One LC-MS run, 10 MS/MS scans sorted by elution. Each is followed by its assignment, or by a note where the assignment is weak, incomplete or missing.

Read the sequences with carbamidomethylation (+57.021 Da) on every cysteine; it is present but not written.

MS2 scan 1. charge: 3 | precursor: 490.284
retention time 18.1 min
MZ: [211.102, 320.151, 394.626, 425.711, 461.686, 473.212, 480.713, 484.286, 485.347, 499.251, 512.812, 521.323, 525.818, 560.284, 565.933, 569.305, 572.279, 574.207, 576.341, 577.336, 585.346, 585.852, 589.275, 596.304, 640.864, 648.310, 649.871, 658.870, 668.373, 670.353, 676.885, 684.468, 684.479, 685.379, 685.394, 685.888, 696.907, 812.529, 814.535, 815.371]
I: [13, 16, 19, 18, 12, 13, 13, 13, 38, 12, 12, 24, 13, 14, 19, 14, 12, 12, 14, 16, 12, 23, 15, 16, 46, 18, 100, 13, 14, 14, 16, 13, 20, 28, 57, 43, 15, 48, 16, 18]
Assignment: VAEEEVQAKPIKK, secure
Modifications: none
Calculated mass: 1467.8297 Da
Share of listed intensity explained: 42%
Observed mass: 1467.830 Da
Assigned peaks:
p-H2O 3+: 484.29
y4: 485.35
y10-H2O 2+: 576.34
y10 2+: 585.35
y11-H2O 2+: 640.86
y11 2+: 649.87
y12-NH3 2+: 676.89
y6: 684.48
y12 2+: 685.39
y7: 812.53

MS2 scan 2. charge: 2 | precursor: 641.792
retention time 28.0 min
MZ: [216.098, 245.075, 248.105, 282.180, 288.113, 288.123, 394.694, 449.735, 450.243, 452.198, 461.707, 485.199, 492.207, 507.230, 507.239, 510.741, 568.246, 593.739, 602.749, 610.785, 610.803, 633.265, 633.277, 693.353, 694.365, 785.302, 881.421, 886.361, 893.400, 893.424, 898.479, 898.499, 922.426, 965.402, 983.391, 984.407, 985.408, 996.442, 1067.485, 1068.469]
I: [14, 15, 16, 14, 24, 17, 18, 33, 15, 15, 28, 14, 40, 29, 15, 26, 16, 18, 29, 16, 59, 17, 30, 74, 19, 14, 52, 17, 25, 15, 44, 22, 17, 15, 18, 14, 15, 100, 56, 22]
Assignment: NTADGMAFQAEK, probable
Modifications: none
Calculated mass: 1281.5660 Da
Share of listed intensity explained: 31%
Observed mass: 1281.569 Da
Assigned peaks:
b2: 216.10
p-NH3 2+: 633.28
y6: 693.35
y8: 881.42
y9: 996.44
y10: 1067.49

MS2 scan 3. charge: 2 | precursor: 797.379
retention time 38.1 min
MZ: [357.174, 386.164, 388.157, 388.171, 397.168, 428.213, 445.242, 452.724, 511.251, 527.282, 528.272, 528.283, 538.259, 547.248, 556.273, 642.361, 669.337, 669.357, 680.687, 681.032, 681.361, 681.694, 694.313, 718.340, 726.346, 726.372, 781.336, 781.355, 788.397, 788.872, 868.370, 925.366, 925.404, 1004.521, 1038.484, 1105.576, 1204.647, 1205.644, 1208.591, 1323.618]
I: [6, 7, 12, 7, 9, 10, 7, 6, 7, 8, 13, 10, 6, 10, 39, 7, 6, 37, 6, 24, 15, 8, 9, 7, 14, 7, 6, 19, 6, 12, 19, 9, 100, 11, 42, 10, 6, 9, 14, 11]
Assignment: AAQDGLIGSSFEQDR, secure
Modifications: none
Calculated mass: 1592.7431 Da
Share of listed intensity explained: 61%
Observed mass: 1592.743 Da
Assigned peaks:
b4: 386.16
b6-H2O: 538.26
y4: 547.25
b6: 556.27
b7: 669.36
y5: 694.31
y13 2+: 726.35
b8: 726.37
y6: 781.36
p-NH3 2+: 788.87
y7: 868.37
y8: 925.40
y9: 1038.48
y11: 1208.59
y12: 1323.62

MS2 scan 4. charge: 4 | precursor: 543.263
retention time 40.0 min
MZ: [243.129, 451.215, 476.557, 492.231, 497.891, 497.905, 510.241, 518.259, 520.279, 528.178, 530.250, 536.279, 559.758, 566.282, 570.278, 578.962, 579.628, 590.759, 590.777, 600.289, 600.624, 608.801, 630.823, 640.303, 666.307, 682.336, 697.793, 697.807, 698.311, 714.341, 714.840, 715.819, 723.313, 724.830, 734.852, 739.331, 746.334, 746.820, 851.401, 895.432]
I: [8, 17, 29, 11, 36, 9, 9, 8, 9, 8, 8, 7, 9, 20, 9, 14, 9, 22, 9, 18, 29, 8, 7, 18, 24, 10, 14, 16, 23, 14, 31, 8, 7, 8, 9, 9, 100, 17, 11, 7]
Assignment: ELEPPIPDVGEYHM[+15.9949]DTRR, probable
Modifications: oxidation on M14
Calculated mass: 2169.0161 Da
Share of listed intensity explained: 47%
Observed mass: 2169.023 Da
Assigned peaks:
b4-H2O: 451.22
y12 3+: 497.89
internal PPIPD: 520.28
b5: 566.28
y9 2+: 590.76
y15 3+: 600.29
y15 3+ isotope: 600.62
y11 2+: 697.81
y11 2+ isotope: 698.31
y12 2+: 746.33
y14 2+: 851.40

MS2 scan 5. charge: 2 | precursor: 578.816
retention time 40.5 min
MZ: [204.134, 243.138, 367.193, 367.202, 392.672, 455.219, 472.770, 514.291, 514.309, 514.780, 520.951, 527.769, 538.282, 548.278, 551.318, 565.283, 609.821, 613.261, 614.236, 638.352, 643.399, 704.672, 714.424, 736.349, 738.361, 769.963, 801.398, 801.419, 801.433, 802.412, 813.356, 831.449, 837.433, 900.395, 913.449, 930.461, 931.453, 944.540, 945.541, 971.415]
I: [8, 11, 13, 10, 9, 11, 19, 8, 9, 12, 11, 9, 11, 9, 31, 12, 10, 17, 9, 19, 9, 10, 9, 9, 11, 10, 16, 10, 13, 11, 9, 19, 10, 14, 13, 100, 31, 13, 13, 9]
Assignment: LLEYSAIYGK, secure
Modifications: none
Calculated mass: 1155.6176 Da
Share of listed intensity explained: 30%
Observed mass: 1155.617 Da
Assigned peaks:
y2: 204.13
y3: 367.20
y5: 551.32
y6: 638.35
y7: 801.42
y8: 930.46

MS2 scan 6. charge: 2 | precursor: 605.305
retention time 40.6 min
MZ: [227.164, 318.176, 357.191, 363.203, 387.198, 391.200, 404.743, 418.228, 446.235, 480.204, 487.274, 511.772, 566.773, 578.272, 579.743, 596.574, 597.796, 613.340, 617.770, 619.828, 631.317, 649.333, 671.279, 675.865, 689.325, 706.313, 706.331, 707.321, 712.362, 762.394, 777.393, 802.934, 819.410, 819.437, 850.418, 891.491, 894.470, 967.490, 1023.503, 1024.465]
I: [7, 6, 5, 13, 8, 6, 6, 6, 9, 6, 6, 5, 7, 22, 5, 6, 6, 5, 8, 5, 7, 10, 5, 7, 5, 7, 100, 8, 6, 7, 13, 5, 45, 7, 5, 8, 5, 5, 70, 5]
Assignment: SVGFLQCVGSR, probable
Modifications: only the fixed ones
Calculated mass: 1208.5972 Da
Share of listed intensity explained: 53%
Observed mass: 1208.595 Da
Assigned peaks:
a4: 363.20
b4: 391.20
y5: 578.27
y6: 706.33
y7: 819.41
y9: 1023.50

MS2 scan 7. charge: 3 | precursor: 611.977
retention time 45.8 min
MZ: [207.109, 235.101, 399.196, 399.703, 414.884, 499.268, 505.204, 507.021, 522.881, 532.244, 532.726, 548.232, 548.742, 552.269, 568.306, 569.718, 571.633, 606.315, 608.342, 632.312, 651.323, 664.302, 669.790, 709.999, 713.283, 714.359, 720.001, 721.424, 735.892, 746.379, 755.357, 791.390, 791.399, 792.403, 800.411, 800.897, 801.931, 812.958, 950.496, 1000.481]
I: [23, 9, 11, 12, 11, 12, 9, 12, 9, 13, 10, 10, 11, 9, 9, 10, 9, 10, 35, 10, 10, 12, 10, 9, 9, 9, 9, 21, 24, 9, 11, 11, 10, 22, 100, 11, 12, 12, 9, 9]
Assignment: SFENVHAVNDLSFNIK, probable
Modifications: none
Calculated mass: 1832.9057 Da
Share of listed intensity explained: 37%
Observed mass: 1832.909 Da
Assigned peaks:
b10-NH3 2+: 548.74
y5: 608.34
y6: 721.42
y13 2+: 735.89
y14-H2O 2+: 791.40
y14 2+: 800.41
y8: 950.50

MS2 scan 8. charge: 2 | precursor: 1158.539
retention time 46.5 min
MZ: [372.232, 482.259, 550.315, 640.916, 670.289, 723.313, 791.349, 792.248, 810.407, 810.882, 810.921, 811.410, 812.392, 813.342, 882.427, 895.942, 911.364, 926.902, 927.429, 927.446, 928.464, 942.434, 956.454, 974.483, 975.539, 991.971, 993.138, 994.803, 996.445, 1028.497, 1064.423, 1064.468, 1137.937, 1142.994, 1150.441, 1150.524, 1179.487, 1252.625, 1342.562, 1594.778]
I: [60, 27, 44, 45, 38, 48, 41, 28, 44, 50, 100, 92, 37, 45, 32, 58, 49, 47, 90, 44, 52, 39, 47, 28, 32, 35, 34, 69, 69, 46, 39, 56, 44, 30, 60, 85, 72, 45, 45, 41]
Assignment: VYASDADDQVDYGEIGFVQPK, probable
Modifications: none
Calculated mass: 2315.0594 Da
Share of listed intensity explained: 19%
Observed mass: 2315.063 Da
Assigned peaks:
y3: 372.23
y16-NH3 2+: 882.43
y18 2+: 991.97
b10: 1064.47
b11: 1179.49
y11: 1252.63
b12: 1342.56
y14: 1594.78

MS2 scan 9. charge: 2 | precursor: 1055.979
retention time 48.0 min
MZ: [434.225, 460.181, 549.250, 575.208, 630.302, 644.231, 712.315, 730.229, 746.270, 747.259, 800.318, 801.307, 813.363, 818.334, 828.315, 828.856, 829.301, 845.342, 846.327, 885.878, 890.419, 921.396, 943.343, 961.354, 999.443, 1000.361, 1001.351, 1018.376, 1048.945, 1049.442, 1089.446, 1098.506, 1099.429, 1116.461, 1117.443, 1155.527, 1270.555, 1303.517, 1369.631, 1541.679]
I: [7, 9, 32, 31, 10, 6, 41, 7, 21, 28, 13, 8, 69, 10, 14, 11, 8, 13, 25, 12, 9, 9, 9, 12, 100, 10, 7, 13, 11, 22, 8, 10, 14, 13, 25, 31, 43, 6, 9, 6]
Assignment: FICNMVGNDGLPYPTCPR, uncertain
Observed mass: 2109.943 Da
Assigned peaks:
y5: 630.30
y7: 890.42

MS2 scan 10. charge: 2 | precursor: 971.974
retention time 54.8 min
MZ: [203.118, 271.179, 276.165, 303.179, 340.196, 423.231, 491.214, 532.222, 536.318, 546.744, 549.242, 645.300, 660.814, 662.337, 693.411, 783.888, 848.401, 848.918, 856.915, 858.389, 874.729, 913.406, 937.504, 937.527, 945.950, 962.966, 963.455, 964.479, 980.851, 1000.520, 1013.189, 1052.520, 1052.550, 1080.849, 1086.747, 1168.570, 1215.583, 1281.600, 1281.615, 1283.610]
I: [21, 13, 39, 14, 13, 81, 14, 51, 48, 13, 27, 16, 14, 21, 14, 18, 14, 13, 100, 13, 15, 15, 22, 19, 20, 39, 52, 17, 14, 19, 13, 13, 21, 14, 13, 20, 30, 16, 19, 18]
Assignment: MVFGNLNDDSGTGVLFTR, probable
Modifications: none
Calculated mass: 1941.9255 Da
Share of listed intensity explained: 59%
Observed mass: 1941.933 Da
Assigned peaks:
a2: 203.12
y2: 276.17
y3: 423.23
b5-NH3: 532.22
y4: 536.32
b5: 549.24
b6-NH3: 645.30
b6: 662.34
y16-NH3 2+: 848.40
y16 2+: 856.92
y9: 937.50
p-H2O 2+: 962.97
p-NH3 2+: 963.46
y10: 1052.55
y12: 1281.60

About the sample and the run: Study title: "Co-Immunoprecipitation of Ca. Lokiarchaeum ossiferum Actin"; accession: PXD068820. The sample was taken from Candidatus Lokiarchaeum ossiferum. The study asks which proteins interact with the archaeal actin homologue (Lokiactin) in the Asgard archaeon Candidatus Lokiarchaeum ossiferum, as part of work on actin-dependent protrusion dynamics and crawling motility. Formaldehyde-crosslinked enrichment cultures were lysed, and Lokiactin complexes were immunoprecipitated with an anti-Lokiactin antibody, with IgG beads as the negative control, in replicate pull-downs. The sample: material: formaldehyde-crosslinked cell lysate; treatment: anti-Lokiactin antibody pull-down; extract: immunoprecipitation, on-bead digest. The protein sample was treated with trypsin for digestion. Measured on timsTOF HT.